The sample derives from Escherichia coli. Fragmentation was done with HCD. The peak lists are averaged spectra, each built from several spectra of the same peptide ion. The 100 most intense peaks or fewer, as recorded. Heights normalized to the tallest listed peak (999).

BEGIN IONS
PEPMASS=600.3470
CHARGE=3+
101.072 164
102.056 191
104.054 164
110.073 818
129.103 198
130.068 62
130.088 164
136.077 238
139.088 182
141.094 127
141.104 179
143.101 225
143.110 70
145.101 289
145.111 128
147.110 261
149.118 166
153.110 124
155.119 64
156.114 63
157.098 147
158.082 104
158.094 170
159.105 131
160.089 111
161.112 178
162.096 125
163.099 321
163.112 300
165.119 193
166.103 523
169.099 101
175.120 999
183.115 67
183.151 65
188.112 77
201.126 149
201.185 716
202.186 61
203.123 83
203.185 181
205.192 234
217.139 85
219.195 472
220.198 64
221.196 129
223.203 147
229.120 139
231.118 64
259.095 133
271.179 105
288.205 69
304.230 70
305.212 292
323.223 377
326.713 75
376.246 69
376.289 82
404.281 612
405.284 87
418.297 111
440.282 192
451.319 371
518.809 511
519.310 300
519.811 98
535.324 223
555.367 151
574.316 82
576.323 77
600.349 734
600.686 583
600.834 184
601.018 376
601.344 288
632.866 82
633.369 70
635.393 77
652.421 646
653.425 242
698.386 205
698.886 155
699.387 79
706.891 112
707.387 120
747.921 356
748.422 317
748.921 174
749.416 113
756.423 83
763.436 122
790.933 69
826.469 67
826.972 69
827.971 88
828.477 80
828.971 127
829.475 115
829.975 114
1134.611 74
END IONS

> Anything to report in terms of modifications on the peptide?
Yes, it is modified: an iTRAQ 8-plex tag on the N-terminus.

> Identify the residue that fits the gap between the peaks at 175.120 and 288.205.
Observed difference: 113.085. Matching residue: leucine or isoleucine (L/I). Residue mass: 113.084.

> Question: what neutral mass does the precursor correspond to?
In daltons, 1798.019, from (m/z − 1.00728) × 3.

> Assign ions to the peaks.
175.120 -> y1 +R, 288.205 -> y2 +L, 555.367 -> y5 +PAV, 652.421 -> y6 +P, 326.713 -> y6^2, 518.809 -> y9^2 +NNR, 576.323 -> y10^2 +D, 632.866 -> y11^2 +I, 698.386 -> y12^2 +M, 404.281 -> b1 +[iTRAQ8plex]-V, 535.324 -> b2 +M, 763.436 -> b4 +ID, 574.316 -> b7^2 +NNR, 706.891 -> b10^2 +PPA, 756.423 -> b11^2 +V, 158.094 -> y1-NH3, 271.179 -> y2-NH3, 635.393 -> y6-NH3, 1134.611 -> y10-NH3, 747.921 -> b11-NH3^2, 376.289 -> a1, 600.349 -> parent^3, 104.054 -> immonium M, 305.212 -> cleaved tag, 405.284 -> b1+i, 519.310 -> y9^2+i, 519.811 -> y9^2+2i, 600.686 -> parent^3+i, 601.018 -> parent^3+2i, 601.344 -> parent^3+3i, 633.369 -> y11^2+i, 653.425 -> y6+i, 698.886 -> y12^2+i, 699.387 -> y12^2+2i, 707.387 -> b10^2+i, 748.422 -> b11-NH3^2+i, 748.921 -> b11-NH3^2+2i, 749.416 -> b11-NH3^2+3i

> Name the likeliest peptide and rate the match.
  [iTRAQ8plex]-VMIDNNRPPAVLR (almost certain)

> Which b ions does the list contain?
b1, b2, b4, b7, b10 and b11.

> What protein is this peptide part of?
Fructose-bisphosphate aldolase class 1 (fbaB, P0A991), residues 39 to 51.

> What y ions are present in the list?
y1, y2, y5, y6, y9, y10, y11 and y12.

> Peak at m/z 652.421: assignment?
The peak at m/z 652.421 is y6: the last 6 residues (PPAVLR), charge 1+.